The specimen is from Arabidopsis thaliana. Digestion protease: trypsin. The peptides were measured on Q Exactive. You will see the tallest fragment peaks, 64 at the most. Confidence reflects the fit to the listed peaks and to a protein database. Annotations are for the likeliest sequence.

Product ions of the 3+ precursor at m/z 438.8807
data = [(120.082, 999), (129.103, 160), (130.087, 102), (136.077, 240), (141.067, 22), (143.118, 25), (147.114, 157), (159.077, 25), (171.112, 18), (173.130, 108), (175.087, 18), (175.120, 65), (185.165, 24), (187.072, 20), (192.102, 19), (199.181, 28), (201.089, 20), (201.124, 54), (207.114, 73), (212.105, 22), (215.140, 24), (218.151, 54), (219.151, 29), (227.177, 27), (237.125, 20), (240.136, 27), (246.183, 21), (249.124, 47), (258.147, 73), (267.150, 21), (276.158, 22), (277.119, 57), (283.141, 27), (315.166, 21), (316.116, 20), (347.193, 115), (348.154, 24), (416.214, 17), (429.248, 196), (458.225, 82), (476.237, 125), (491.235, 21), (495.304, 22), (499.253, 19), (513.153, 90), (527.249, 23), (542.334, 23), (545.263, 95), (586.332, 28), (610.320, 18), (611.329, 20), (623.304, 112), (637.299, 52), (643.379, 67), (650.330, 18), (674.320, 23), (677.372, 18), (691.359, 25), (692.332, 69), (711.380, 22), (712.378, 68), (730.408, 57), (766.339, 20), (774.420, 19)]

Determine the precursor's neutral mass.
1313.620 Da [(m/z − 1.00728) × 3].

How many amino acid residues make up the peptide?
It has 11 residues.

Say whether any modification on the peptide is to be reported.
No, nothing to report.

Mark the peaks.
147.114 is y1 +K, 276.158 is y2 +E, 347.193 is y3 +A, 476.237 is y4 +E, 623.304 is y5 +F, 416.214 is b4, 545.263 is b5 +E, 692.332 is b6 +F, 129.103 is y1-H2O, 130.087 is y1-NH3, 258.147 is y2-H2O, 458.225 is y4-H2O, 527.249 is b5-H2O, 674.320 is b6-H2O, 159.077 is int(EG-CO), 187.072 is int(EG), 201.089 is int(EA), 249.124 is int(EF-CO), 277.119 is int(EF), 316.116 is int(EGE), 120.082 is F immonium

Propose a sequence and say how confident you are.
KTEGEFFEAEK - 0.99

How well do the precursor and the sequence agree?
A theoretical m/z of 438.8786 puts the error at +4.8 ppm.